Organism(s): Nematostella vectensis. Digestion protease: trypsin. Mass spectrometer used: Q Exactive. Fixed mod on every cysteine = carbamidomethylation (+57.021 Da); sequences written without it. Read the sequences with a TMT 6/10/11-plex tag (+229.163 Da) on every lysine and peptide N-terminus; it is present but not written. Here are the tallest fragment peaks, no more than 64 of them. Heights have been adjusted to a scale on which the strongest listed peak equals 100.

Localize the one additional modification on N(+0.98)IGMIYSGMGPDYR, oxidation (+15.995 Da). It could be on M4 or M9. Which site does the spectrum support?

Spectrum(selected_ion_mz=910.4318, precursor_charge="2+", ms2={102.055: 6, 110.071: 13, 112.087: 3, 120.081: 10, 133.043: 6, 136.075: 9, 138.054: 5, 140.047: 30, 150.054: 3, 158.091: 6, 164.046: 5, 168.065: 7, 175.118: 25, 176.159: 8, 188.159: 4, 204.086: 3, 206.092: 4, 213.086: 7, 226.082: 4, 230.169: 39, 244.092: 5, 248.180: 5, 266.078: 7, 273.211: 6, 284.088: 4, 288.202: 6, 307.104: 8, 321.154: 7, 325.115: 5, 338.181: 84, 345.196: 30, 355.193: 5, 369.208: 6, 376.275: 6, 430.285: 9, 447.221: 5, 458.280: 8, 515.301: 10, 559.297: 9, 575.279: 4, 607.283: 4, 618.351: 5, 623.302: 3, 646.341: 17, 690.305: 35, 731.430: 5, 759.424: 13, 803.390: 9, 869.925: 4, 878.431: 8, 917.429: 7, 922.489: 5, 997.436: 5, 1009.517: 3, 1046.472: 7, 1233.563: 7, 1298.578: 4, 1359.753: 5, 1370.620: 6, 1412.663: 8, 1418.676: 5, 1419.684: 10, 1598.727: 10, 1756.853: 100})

Evidence: b4 at 646.341, b5 at 759.424 and b6 at 922.489. Fits M9. Does not fit M4. Answer: M9 (N(+0.98)IGMIYSGM(+15.99)GPDYR).

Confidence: high
Peak labels:
| m/z | ion |
|---|---|
| 112.087 | immonium R-17 |
| 136.075 | immonium Y |
| 158.091 | y1-17 |
| 175.118 | y1 |
| 230.169 | whole tag |
| 321.154 | y2-17 |
| 338.181 | y2 |
| 345.196 | b1 |
| 430.285 | a2 |
| 458.280 | b2 |
| 515.301 | b3 |
| 607.283 | y5 |
| 646.341 | b4 |
| 731.430 | a5 |
| 759.424 | b5 |
| 878.431 | precursor-64^2 |
| 922.489 | b6 |
| 997.436 | y9-64 |
| 1009.517 | b7 |
| 1298.578 | y12-64 |
| 1418.676 | b12-64 |